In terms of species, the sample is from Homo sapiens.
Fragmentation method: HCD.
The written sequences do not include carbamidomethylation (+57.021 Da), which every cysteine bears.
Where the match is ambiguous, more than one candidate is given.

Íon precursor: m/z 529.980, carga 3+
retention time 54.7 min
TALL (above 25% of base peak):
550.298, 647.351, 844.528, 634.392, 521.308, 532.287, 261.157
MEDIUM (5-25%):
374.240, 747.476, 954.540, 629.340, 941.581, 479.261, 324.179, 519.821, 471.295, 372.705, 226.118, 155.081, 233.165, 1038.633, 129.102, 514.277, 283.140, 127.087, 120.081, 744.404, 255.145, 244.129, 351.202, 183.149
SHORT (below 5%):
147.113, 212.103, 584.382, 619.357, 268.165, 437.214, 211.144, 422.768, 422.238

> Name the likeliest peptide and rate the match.
- GPLGPGAPPPLLFLNK, fairly confident

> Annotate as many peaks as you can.
imm(F) (120.081), a2+ (127.087), y1-H2O+ (129.102), y1+ (147.113), b2+ (155.081), int PL-CO (183.149), int PL (211.144), int GPG (212.103), int PGA (226.118), y2-NH3+ (244.129), y2+ (261.157), b3+ (268.165), int GPGA (283.140), y3+ (374.240), b5+ (422.238), y7++ (422.768), y8++ (471.295), b6+ (479.261), y9++ (519.821), y4+ (521.308), b7-H2O+ (532.287), b7+ (550.298), int PLLFL (584.382), a8+ (619.357), b8-H2O+ (629.340), y5+ (634.392), b8+ (647.351), b9+ (744.404), y6+ (747.476), y7+ (844.528), y8+ (941.581), b11+ (954.540), y9+ (1038.633)

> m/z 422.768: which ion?
m/z 422.768 is y7++: the last 7 residues (PLLFLNK), charge 2+.

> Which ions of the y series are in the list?
y1, y2, y3, y4, y5, y6, y7, y8 and y9.